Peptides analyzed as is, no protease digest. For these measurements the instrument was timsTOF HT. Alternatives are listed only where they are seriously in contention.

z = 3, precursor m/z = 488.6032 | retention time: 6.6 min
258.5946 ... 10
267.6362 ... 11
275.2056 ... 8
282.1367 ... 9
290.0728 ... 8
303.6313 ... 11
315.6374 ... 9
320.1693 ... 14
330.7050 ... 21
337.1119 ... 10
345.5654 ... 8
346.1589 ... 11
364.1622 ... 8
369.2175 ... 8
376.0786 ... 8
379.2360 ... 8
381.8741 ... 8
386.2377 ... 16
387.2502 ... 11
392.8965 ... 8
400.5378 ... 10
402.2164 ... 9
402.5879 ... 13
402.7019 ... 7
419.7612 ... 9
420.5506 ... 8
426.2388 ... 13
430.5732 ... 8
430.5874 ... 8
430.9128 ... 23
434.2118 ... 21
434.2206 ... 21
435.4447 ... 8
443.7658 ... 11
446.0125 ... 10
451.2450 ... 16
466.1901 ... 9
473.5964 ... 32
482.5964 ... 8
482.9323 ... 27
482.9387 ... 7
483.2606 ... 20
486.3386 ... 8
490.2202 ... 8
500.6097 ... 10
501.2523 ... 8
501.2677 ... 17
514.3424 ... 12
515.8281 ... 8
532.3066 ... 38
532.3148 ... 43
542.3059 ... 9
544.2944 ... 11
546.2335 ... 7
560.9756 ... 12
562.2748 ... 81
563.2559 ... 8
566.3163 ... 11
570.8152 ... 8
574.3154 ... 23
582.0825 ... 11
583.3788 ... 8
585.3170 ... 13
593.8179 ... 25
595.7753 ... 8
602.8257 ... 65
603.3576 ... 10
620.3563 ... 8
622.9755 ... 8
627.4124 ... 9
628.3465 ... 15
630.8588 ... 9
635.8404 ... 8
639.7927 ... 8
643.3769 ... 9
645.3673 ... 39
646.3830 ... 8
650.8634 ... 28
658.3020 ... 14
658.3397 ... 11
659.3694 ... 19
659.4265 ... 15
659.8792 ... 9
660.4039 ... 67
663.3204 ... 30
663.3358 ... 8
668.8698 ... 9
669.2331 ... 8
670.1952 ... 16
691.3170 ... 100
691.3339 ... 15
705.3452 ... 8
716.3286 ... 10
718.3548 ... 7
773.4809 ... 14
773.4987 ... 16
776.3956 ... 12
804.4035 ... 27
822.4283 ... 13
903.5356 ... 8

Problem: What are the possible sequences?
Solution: RYNQELKSKGIQ
Probability correct: 0.99

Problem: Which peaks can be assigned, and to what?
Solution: {"691.3170": "b5", "562.2748": "b4", "660.4039": "y6", "602.8257": "b10^2", "532.3066": "y5", "663.3204": "a5", "650.8634": "b11-NH3^2", "482.9323": "p-NH3^3", "804.4035": "b6", "593.8179": "b10-H2O^2", "574.3154": "b9^2", "434.2118": "b3", "330.7050": "y6^2", "659.3694": "b11^2", "501.2677": "b8-H2O^2", "386.2377": "SKGI internal", "320.1693": "b2", "773.4809": "y7", "387.2502": "y7^2", "346.1589": "b5^2", "643.3769": "y6-NH3", "482.5964": "p-H2O^3", "402.7019": "b6^2"}

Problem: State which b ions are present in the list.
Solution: b2, b3, b4, b5, b6, b9, b10 and b11.

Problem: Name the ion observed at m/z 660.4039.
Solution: m/z 660.4039 is labelled y6, which refers to the last 6 residues (KSKGIQ), charge 1+.

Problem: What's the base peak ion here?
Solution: The peak at m/z 691.3170 is assigned to b5, which represents the first 5 residues (RYNQE), charge 1+.